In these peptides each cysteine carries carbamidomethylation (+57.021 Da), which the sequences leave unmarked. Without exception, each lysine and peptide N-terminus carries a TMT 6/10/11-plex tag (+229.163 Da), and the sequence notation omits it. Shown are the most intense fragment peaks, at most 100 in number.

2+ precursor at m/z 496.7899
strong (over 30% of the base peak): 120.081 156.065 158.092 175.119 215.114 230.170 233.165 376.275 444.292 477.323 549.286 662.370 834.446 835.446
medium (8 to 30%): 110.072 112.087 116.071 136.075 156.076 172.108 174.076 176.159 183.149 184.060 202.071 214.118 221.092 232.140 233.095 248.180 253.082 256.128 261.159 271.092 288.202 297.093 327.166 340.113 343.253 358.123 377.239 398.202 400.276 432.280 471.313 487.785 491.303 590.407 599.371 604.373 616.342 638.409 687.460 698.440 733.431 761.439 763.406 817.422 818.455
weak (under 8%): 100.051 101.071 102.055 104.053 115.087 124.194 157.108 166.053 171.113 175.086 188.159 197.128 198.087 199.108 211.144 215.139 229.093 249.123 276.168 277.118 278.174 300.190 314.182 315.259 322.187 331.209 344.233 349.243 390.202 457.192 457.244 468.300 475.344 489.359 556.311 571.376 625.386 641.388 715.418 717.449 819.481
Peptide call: FGDLVGR
P(correct): 95%
Mods: only the fixed ones | Chemical formula: C42[13C]4H74N11[15N]O12 | Share of listed intensity explained: 37% | Cleavages seen: 5 of 6 | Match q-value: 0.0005 | Observed mass: 991.565 Da | Residues the ladder does not order: G2-D3
Interpreted peaks: imm R-17 at 112.087 | imm F at 120.081 | y1-18 at 157.108 | y1-17 at 158.092 | y1 at 175.119 | y2-17 at 215.114 | whole tag at 230.170 | y2 at 232.140 | y3-17 at 314.182 | y3 at 331.209 | a1 at 349.243 | b1 at 377.239 | y4 at 444.292 | prec-18^2 at 487.785 | b3 at 549.286 | y6 at 616.342 | b4 at 662.370 | b5 at 761.439 | b6 at 818.455

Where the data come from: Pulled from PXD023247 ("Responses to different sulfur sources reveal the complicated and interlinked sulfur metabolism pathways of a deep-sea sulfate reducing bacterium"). The sample material stems from Oceanidesulfovibrio marinus. The digest was prepared with trypsin. Fragmentation: HCD; instrument: Q Exactive Plus.